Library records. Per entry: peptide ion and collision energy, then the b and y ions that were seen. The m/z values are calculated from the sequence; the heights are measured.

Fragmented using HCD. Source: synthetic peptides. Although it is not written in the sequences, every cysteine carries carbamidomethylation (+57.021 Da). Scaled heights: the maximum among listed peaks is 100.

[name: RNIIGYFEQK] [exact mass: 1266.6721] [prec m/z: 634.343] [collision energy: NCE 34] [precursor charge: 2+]
1) 1121.574 ... 22 "b9"
2) 1111.578 ... 4 "y9"
3) 993.515 ... 100 "b8"
4) 864.473 ... 44 "b7"
5) 771.367 ... 13 "y6"
6) 717.404 ... 68 "b6"
7) 554.341 ... 28 "b5"
8) 551.282 ... 11 "y4"
9) 497.319 ... 17 "b4"
10) 404.214 ... 5 "y3"
11) 384.235 ... 7 "b3"
12) 359.206 ... 4 "b6++"
13) 275.171 ... 20 "y2"
14) 147.113 ... 44 "y1"

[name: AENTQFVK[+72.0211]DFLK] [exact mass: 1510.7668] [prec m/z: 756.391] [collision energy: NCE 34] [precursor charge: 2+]
1) 1311.694 ... 13 "y10"
2) 1197.651 ... 25 "y9"
3) 1096.604 ... 21 "y8"
4) 968.545 ... 100 "y7"
5) 821.477 ... 58 "y6"
6) 722.408 ... 68 "y5"
7) 691.305 ... 1 "b6"
8) 548.805 ... 1 "y8++"
9) 544.236 ... 3 "b5"
10) 522.292 ... 36 "y4"
11) 484.776 ... 1 "y7++"
12) 416.178 ... 18 "b4"
13) 407.265 ... 26 "y3"
14) 315.130 ... 15 "b3"
15) 260.197 ... 13 "y2"
16) 201.087 ... 48 "b2"
17) 147.113 ... 21 "y1"

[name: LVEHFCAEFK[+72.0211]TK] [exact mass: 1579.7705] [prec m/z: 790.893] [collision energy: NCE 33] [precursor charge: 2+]
1) 795.425 ... 69 "y6"
2) 724.388 ... 34 "y5"
3) 626.330 ... 50 "b5"
4) 595.345 ... 65 "y4"
5) 479.261 ... 67 "b4"
6) 448.277 ... 76 "y3"
7) 342.202 ... 22 "b3"
8) 248.160 ... 100 "y2"
9) 213.160 ... 75 "b2"
10) 147.113 ... 69 "y1"

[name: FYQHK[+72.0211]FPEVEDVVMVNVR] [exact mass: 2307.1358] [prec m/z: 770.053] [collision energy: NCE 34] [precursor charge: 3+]
1) 1492.674 ... 10 "b11"
2) 1385.709 ... 3 "y12"
3) 1377.647 ... 3 "b10"
4) 1288.657 ... 3 "y11"
5) 1248.605 ... 8 "b9"
6) 1159.614 ... 15 "y10"
7) 1149.536 ... 30 "b8"
8) 1060.546 ... 39 "y9"
9) 1020.494 ... 2 "b7"
10) 931.503 ... 47 "y8"
11) 923.441 ... 81 "b6"
12) 816.476 ... 32 "y7"
13) 776.373 ... 38 "b5"
14) 746.841 ... 6 "b11++"
15) 717.408 ... 100 "y6"
16) 624.806 ... 7 "b9++"
17) 618.339 ... 81 "y5"
18) 576.257 ... 9 "b4"
19) 575.272 ... 14 "b8++"
20) 510.751 ... 6 "b7++"
21) 487.299 ... 34 "y4"
22) 462.224 ... 6 "b6++"
23) 439.198 ... 3 "b3"
24) 388.690 ... 2 "b5++"
25) 388.230 ... 17 "y3"
26) 311.139 ... 3 "b2"
27) 274.187 ... 5 "y2"
28) 175.119 ... 22 "y1"

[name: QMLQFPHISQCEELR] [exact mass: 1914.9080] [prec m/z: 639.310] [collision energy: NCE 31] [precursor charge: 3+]
1) 1370.634 ... 1 "b11"
2) 1268.605 ... 13 "y10"
3) 1171.552 ... 8 "y9"
4) 1082.545 ... 8 "b9"
5) 1034.494 ... 64 "y8"
6) 995.513 ... 3 "b8"
7) 921.409 ... 89 "y7"
8) 894.432 ... 9 "y14++"
9) 871.405 ... 1 "b14++"
10) 834.377 ... 7 "y6"
11) 828.912 ... 15 "y13++"
12) 708.340 ... 37 "y11++"
13) 706.319 ... 22 "y5"
14) 634.806 ... 100 "y10++"
15) 605.805 ... 6 "b10++"
16) 586.280 ... 64 "y9++"
17) 546.288 ... 14 "y4"
18) 541.776 ... 1 "b9++"
19) 517.750 ... 1 "y8++"
20) 441.718 ... 7 "b7++"
21) 417.246 ... 8 "y3"
22) 373.190 ... 16 "b3"
23) 288.203 ... 47 "y2"
24) 260.106 ... 7 "b2"
25) 175.119 ... 73 "y1"

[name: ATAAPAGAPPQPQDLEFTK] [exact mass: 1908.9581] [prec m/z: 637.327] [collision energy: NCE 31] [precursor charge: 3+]
1) 1427.717 ... 1 "y13"
2) 1299.658 ... 2 "y11"
3) 1202.605 ... 2 "y10"
4) 1105.552 ... 1 "y9"
5) 977.494 ... 8 "y8"
6) 933.479 ... 1 "b11"
7) 880.441 ... 1 "y7"
8) 869.444 ... 1 "y17++"
9) 833.925 ... 1 "y16++"
10) 805.420 ... 1 "b10"
11) 798.407 ... 1 "y15++"
12) 752.383 ... 2 "y6"
13) 714.362 ... 1 "y13++"
14) 708.367 ... 1 "b9"
15) 650.333 ... 14 "y11++"
16) 637.356 ... 100 "y5"
17) 611.315 ... 4 "b8"
18) 601.806 ... 1 "y10++"
19) 553.280 ... 1 "y9++"
20) 540.278 ... 1 "b7"
21) 489.251 ... 4 "y8++"
22) 483.256 ... 1 "b6"
23) 412.219 ... 1 "b5"
24) 315.166 ... 2 "b4"
25) 248.160 ... 1 "y2"
26) 244.129 ... 5 "b3"
27) 173.092 ... 3 "b2"
28) 147.113 ... 4 "y1"

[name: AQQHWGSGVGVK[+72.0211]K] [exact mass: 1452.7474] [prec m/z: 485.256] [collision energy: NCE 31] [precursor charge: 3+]
1) 1126.600 ... 1 "y10"
2) 1107.533 ... 1 "b11"
3) 1008.465 ... 2 "b10"
4) 989.541 ... 11 "y9"
5) 951.443 ... 1 "b9"
6) 852.375 ... 20 "b8"
7) 803.462 ... 17 "y8"
8) 795.353 ... 3 "b7"
9) 746.441 ... 10 "y7"
10) 708.321 ... 6 "b6"
11) 659.409 ... 17 "y6"
12) 654.328 ... 1 "b12++"
13) 651.300 ... 6 "b5"
14) 627.833 ... 4 "y11++"
15) 602.387 ... 9 "y5"
16) 563.804 ... 6 "y10++"
17) 503.319 ... 100 "y4"
18) 495.274 ... 1 "y9++"
19) 465.220 ... 6 "b4"
20) 446.297 ... 8 "y3"
21) 426.691 ... 3 "b8++"
22) 402.235 ... 1 "y8++"
23) 398.180 ... 3 "b7++"
24) 373.724 ... 2 "y7++"
25) 347.229 ... 49 "y2"
26) 330.208 ... 2 "y6++"
27) 328.162 ... 2 "b3"
28) 301.697 ... 4 "y5++"
29) 252.163 ... 4 "y4++"
30) 223.652 ... 2 "y3++"
31) 200.103 ... 23 "b2"
32) 147.113 ... 20 "y1"

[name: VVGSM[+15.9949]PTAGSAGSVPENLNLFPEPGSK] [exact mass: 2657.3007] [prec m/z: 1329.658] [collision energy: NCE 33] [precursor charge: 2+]
1) 1755.891 ... 6 "y17"
2) 1684.854 ... 6 "y16"
3) 1627.833 ... 4 "y15"
4) 1540.801 ... 5 "y14"
5) 1441.732 ... 32 "y13"
6) 1215.637 ... 7 "y11"
7) 1101.594 ... 5 "y10"
8) 988.510 ... 9 "y9"
9) 874.467 ... 8 "y8"
10) 816.392 ... 4 "b9"
11) 761.383 ... 31 "y7"
12) 759.371 ... 5 "b8"
13) 614.314 ... 68 "y6"
14) 517.262 ... 4 "y5"
15) 490.233 ... 7 "b5"
16) 388.219 ... 100 "y4"
17) 343.198 ... 5 "b4"
18) 291.166 ... 6 "y3"
19) 256.166 ... 4 "b3"
20) 234.145 ... 6 "y2"
21) 199.144 ... 4 "b2"